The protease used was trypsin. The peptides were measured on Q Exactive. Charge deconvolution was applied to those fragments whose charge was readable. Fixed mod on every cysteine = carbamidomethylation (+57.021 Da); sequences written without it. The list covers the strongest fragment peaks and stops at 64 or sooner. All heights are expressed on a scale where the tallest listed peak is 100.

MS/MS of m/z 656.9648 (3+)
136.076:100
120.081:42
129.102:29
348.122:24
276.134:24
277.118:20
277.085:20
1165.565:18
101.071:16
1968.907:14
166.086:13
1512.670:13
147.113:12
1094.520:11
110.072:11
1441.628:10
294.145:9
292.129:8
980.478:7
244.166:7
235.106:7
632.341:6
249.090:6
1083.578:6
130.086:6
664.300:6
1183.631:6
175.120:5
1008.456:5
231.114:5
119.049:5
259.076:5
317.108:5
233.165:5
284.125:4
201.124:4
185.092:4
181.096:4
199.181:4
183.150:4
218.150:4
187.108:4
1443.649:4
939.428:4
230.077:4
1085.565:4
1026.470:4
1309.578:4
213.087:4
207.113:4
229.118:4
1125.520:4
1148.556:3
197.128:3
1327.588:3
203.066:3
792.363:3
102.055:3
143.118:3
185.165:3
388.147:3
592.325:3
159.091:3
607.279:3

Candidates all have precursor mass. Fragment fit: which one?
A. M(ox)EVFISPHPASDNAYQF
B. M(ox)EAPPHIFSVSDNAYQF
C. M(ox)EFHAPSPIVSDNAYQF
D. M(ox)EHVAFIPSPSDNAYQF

The answer is B.

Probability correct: 0.99
Ions assigned:
166.086: y1+
294.145: y2+
277.085: b2+
348.122: b3+
792.363: b7+
939.428: b8+
1026.470: b9+
1125.520: b10+
1327.588: b12+
664.300: b12++
1441.628: b13+
1512.670: b14+
276.134: y2-H2O+
277.118: y2-NH3+
213.087: b2-CH4SO+
259.076: b2-H2O+
1008.456: b9-H2O+
1309.578: b12-H2O+
249.090: a2+
187.108: internal SV
203.066: internal SD
207.113: internal FS-CO
230.077: internal DN
235.106: internal FS
292.129: internal YQ
317.108: internal SDN
388.147: internal SDNA
592.325: internal PPHIF
101.071: Q immonium
102.055: E immonium
110.072: H immonium
120.081: F immonium
136.076: Y immonium